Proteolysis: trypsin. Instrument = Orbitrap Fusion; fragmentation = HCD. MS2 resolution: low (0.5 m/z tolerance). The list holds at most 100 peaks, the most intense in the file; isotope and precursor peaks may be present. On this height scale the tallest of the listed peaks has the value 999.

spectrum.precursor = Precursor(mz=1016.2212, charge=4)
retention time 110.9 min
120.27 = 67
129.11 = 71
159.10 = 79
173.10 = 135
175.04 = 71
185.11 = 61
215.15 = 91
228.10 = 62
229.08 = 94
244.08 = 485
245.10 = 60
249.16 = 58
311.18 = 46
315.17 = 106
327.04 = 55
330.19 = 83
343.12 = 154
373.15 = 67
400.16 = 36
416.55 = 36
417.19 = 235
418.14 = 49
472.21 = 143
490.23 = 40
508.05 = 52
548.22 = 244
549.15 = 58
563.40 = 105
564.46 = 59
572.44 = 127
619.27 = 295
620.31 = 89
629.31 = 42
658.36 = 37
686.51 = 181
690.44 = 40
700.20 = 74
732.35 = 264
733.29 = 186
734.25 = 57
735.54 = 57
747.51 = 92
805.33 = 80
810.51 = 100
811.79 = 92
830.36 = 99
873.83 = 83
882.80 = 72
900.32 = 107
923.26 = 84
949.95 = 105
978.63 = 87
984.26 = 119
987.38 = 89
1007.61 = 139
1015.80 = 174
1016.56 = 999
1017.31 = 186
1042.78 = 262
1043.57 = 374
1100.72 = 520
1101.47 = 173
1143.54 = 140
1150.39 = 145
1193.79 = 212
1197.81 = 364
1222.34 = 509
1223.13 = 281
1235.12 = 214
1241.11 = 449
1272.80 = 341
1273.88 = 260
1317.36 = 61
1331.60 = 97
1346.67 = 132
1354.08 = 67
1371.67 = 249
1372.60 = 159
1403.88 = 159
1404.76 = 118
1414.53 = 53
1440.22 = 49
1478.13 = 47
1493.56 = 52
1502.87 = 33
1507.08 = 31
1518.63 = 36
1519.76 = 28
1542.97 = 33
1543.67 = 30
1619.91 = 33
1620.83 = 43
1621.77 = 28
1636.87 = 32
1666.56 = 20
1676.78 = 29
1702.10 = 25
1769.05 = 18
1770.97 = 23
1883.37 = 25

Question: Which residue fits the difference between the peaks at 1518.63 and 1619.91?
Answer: The gap comes to 101.28. The residue that fits is threonine (T), residue mass 101.05.

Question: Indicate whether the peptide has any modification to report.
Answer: Nope.

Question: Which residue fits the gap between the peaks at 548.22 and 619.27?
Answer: Delta = 71.05; match: alanine (A) (residue mass 71.04).

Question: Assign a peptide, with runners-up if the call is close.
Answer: DGAVEAEDRVTIDFTGSVDGEEFEGGKASDFVLAMGQGR
Estimated confidence: almost certain, 99%

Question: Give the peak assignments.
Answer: 173.10 [b2], 175.04 [y1], 215.15 [y2-NH3], 244.08 [b3], 315.17 [a4], 343.12 [b4], 400.16 [y4-NH3], 416.55 [y8(2+)], 417.19 [y4], 418.14 [y4 13C], 472.21 [b5], 490.23 [y9(2+)], 548.22 [y5], 549.15 [y5 13C], 572.44 [b11(2+)], 619.27 [y6], 620.31 [y6 13C], 629.31 [b12(2+)], 686.51 [b13(2+)], 690.44 [y13(2+)], 732.35 [y7], 747.51 [y15(2+)], 810.51 [b15(2+)], 811.79 [y16(2+)], 949.95 [y18(2+)], 978.63 [y9], 1007.61 [y29(3+)], 1042.78 [y20(2+)], 1100.72 [y21(2+)], 1143.54 [b11], 1150.39 [y22(2+)], 1193.79 [y23(2+)], 1197.81 [y34(3+)], 1222.34 [y24(2+)], 1235.12 [b36(3+)], 1272.80 [y25(2+)], 1371.67 [b13], 1372.60 [b13 13C], 1403.88 [y27(2+)], 1518.63 [b14], 1519.76 [b14 13C], 1542.97 [b30(2+)], 1619.91 [b15], 1676.78 [b16]

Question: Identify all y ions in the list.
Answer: y1, y4, y5, y6, y7, y8, y9, y13, y15, y16, y18, y20, y21, y22, y23, y24, y25, y27, y29 and y34.